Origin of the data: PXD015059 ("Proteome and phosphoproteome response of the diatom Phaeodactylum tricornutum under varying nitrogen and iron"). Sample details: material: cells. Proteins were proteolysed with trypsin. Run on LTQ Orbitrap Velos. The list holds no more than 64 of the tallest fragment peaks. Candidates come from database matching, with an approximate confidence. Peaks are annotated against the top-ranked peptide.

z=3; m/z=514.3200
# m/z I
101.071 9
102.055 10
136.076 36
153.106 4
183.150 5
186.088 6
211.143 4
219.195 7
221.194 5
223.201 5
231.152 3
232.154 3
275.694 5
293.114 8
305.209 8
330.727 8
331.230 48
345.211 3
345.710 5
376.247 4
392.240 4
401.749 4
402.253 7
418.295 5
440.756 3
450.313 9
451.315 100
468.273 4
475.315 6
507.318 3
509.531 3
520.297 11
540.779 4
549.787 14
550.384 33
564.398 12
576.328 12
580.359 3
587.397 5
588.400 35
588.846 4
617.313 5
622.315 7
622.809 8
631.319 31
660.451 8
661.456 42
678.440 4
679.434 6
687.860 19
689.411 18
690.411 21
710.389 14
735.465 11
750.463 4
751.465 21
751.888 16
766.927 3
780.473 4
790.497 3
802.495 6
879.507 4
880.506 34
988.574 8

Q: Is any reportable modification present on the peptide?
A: Yes. What should be reported: an iTRAQ 8-plex tag on the N-terminus and an iTRAQ 8-plex tag on K8.

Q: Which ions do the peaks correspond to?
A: [(451.315, "y1+ +K[+304.2054]"), (564.398, "y2+ +I"), (661.456, "y3+ +P"), (331.230, "y3++"), (790.497, "y4+ +E"), (418.295, "b1+ +[+304.2054]-L"), (475.315, "b2+ +G"), (588.400, "b3+ +L"), (751.465, "b4+ +Y"), (880.506, "b5+ +E"), (468.273, "y5-H2O++"), (183.150, "internal PI-CO"), (211.143, "internal PI"), (293.114, "internal YE"), (102.055, "imm(E)"), (136.076, "imm(Y)"), (305.209, "intact tag")]

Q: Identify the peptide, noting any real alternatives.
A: [+304.2054]-LGLYEPIK[+304.2054] (0.99)